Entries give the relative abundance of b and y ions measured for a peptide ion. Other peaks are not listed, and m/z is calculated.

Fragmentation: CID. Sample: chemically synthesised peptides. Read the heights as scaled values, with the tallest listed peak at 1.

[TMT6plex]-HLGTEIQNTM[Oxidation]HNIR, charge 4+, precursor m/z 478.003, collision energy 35
[901.431,0.02] <y7>
[787.388,0.01] <y6>
[767.425,0.03] <b5>
[715.346,0.11] <y12++>
[686.340,0.11] <y5>
[638.382,0.03] <b4>
[636.312,0.12] <y10++>
[578.965,0.02] <b13+++>
[571.790,0.14] <y9++>
[561.809,0.03] <b8++>
[541.270,0.02] <b12+++>
[539.305,0.11] <y4>
[537.335,0.04] <b3>
[515.248,0.11] <y8++>
[504.787,0.03] <b7++>
[503.256,0.05] <b11+++>
[458.226,1.00] <y11+++>
[451.219,0.08] <y7++>
[440.758,0.09] <b6++>
[424.544,0.01] <y10+++>
[402.246,0.09] <y3>
[394.198,0.06] <y6++>
[384.216,0.15] <b5++>
[381.529,0.02] <y9+++>
[367.229,0.28] <b1>
[343.674,0.02] <y5++>
[319.695,0.04] <b4++>
[288.203,0.02] <y2>
[270.156,0.03] <y4++>
[269.171,0.08] <b3++>
[240.660,0.02] <b2++>
[175.119,0.03] <y1>

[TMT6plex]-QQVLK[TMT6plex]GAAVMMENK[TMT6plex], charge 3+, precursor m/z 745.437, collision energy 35
[1484.902,0.01] <b10>
[1353.862,0.03] <b9>
[1254.793,0.01] <b8>
[1183.756,0.04] <b7>
[1179.606,0.11] <y9>
[1122.585,0.03] <y8>
[1112.719,0.03] <b6>
[1055.698,0.03] <b5>
[1051.548,0.12] <y7>
[980.511,0.16] <y6>
[939.041,0.26] <y13++>
[930.018,0.16] <b13++>
[881.442,0.41] <y5>
[875.012,0.14] <y12++>
[872.996,0.32] <b12++>
[825.478,0.18] <y11++>
[808.475,0.26] <b11++>
[768.936,0.16] <y10++>
[750.402,0.07] <y4>
[698.440,0.08] <b4>
[677.435,1.00] <b9++>
[627.900,0.95] <b8++>
[619.361,0.25] <y3>
[592.382,0.41] <b7++>
[590.307,0.04] <y9++>
[585.356,0.10] <b3>
[556.863,0.16] <b6++>
[528.352,0.21] <b5++>
[490.319,0.18] <y2>
[486.287,0.10] <b2>
[376.276,0.23] <y1>
[358.229,0.08] <b1>

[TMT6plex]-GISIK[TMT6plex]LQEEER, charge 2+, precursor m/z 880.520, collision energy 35
[1585.920,0.59] <b10>
[1473.847,0.07] <y10>
[1456.878,0.56] <b9>
[1360.763,0.37] <y9>
[1327.835,0.50] <b8>
[1273.731,0.13] <y8>
[1198.792,0.14] <b7>
[1160.647,0.27] <y7>
[1070.734,0.23] <b6>
[957.650,0.28] <b5>
[803.389,0.80] <y6>
[793.464,0.78] <b10++>
[737.427,0.12] <y10++>
[728.942,0.64] <b9++>
[690.305,0.12] <y5>
[680.885,0.29] <y9++>
[664.421,0.23] <b8++>
[637.369,0.04] <y8++>
[600.392,0.27] <b4>
[580.827,0.06] <y7++>
[562.247,1.00] <y4>
[535.871,0.04] <b6++>
[487.308,0.17] <b3>
[479.328,0.06] <b5++>
[433.204,0.20] <y3>
[400.276,0.17] <b2>
[304.162,0.34] <y2>
[287.192,0.13] <b1>

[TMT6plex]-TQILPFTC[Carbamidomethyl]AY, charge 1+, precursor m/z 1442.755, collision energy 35
[1261.681,0.40] <b9>
[1190.644,0.21] <b8>
[1112.544,0.01] <y9>
[1030.613,0.19] <b7>
[984.486,0.01] <y8>
[929.566,0.21] <b6>
[871.402,0.09] <y7>
[782.497,0.04] <b5>
[758.318,0.15] <y6>
[685.445,1.00] <b4>
[572.361,0.39] <b3>
[459.276,0.15] <b2>

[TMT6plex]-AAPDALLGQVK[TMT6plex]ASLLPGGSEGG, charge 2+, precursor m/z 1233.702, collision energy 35
[1907.173,0.31] <b15>
[1883.080,0.31] <y18>
[1812.043,0.02] <y17>
[1794.089,0.08] <b14>
[1698.959,0.10] <y16>
[1681.005,0.04] <b13>
[1593.973,0.06] <b12>
[1585.875,0.08] <y15>
[1528.853,0.02] <y14>
[1522.936,0.10] <b11>
[1400.795,0.08] <y13>
[1301.726,0.16] <y12>
[1196.186,0.24] <b21++>
[1167.675,0.35] <b20++>
[1165.678,0.14] <b10>
[1103.154,0.08] <b19++>
[1083.602,0.12] <y21++>
[1066.609,0.08] <b9>
[1059.638,0.31] <b18++>
[1048.083,0.24] <y20++>
[1031.127,0.08] <b17++>
[1002.617,0.06] <b16++>
[999.557,0.16] <y19++>
[954.090,1.00] <b15++>
[944.468,0.10] <y11>
[942.044,0.20] <y18++>
[938.551,0.08] <b8>
[897.548,0.47] <b14++>
[881.529,0.12] <b7>
[873.431,0.04] <y10>
[849.983,0.08] <y16++>
[841.006,0.22] <b13++>
[797.490,0.14] <b12++>
[768.445,0.12] <b6>
[764.930,0.04] <y14++>
[761.971,0.08] <b11++>
[673.315,0.08] <y8>
[655.361,0.06] <b5>
[584.324,0.73] <b4>
[560.231,0.43] <y7>
[463.178,0.04] <y6>
[372.244,0.08] <b2>

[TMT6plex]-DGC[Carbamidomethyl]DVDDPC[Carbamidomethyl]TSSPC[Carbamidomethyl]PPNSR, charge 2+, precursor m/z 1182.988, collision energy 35
[1795.677,0.03] <b14>
[1688.700,0.07] <y15>
[1589.632,0.02] <y14>
[1538.594,0.02] <b12>
[1474.605,0.18] <y13>
[1451.562,0.01] <b11>
[1359.578,1.00] <y12>
[1263.482,0.01] <b9>
[1103.451,0.01] <b8>
[1102.495,0.02] <y10>
[1006.398,0.88] <b7>
[1001.447,0.03] <y9>
[914.415,0.03] <y8>
[891.372,0.27] <b6>
[827.383,0.06] <y7>
[776.345,0.03] <b5>
[677.276,0.17] <b4>
[570.299,0.04] <y5>
[562.249,0.02] <b3>
[345.197,0.02] <b1>

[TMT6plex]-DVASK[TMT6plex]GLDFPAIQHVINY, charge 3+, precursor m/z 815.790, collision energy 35
[1244.725,0.03] <b8>
[1201.636,0.09] <y10>
[1075.622,0.03] <b16++>
[1054.568,0.04] <y9>
[1051.086,0.03] <y17++>
[1019.080,0.08] <b15++>
[969.546,0.14] <b14++>
[901.017,1.00] <b13++>
[886.478,0.04] <y7>
[836.987,0.32] <b12++>
[780.445,0.32] <b11++>
[773.394,0.01] <y6>
[744.927,0.03] <b10++>
[696.400,0.27] <b9++>
[645.336,0.05] <y5>
[622.866,0.74] <b8++>
[565.353,0.04] <b7++>
[508.277,0.01] <y4>
[480.300,0.03] <b5++>
[345.197,0.03] <b1>